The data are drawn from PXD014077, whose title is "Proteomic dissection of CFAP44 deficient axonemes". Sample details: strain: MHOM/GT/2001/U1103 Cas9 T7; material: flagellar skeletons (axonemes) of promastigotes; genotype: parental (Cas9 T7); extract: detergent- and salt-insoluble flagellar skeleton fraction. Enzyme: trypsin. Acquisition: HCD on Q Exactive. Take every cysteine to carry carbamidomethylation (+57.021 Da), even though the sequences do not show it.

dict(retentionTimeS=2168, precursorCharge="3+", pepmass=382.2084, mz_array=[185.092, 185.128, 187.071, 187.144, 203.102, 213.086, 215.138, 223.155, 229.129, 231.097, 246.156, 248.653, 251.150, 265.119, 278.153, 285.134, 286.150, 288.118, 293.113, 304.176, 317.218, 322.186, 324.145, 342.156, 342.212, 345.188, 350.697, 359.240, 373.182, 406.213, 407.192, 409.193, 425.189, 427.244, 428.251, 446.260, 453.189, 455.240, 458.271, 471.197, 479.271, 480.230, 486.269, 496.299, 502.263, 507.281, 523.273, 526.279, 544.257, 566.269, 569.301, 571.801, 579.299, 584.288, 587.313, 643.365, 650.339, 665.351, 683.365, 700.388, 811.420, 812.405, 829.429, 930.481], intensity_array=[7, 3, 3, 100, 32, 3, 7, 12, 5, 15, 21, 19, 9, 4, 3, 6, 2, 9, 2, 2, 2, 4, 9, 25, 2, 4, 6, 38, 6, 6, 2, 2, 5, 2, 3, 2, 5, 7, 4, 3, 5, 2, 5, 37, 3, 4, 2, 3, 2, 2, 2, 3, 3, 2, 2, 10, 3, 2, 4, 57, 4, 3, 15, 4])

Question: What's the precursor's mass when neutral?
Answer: With 1.00728 as the proton mass, (m/z − 1.00728) × 3 = 1143.603 Da.

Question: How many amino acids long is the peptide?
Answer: 10 residues in total.

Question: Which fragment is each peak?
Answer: [(246.16, "y2 +AR"), (359.24, "y3 +I"), (496.30, "y4 +H"), (248.65, "y4²⁺"), (643.37, "y5 +F"), (322.19, "y5²⁺"), (700.39, "y6 +G"), (350.70, "y6²⁺"), (829.43, "y7 +E"), (930.48, "y8 +T"), (215.14, "b2 +TI"), (229.13, "y2-NH3"), (342.21, "y3-NH3"), (479.27, "y4-NH3"), (683.37, "y6-NH3"), (811.42, "y7-H2O"), (812.41, "y7-NH3"), (406.21, "y7-H2O²⁺"), (187.14, "a2"), (185.13, "internal-IA"), (187.07, "internal-EG"), (203.10, "internal-TE-CO"), (213.09, "internal-TE-H2O"), (223.16, "internal-HI-CO"), (231.10, "internal-TE"), (251.15, "internal-HI"), (285.13, "internal-FH"), (288.12, "internal-TEG"), (342.16, "internal-GFH"), (455.24, "internal-GFHI"), (471.20, "internal-EGFH")]

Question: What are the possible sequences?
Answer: TITEGFHIAR 99%
Apparently also in the isolation window: RESLTLEGIK (3+), giving b2 286.15, y3 317.22, b3 373.18, y4 446.26, b4 486.27, b5 587.31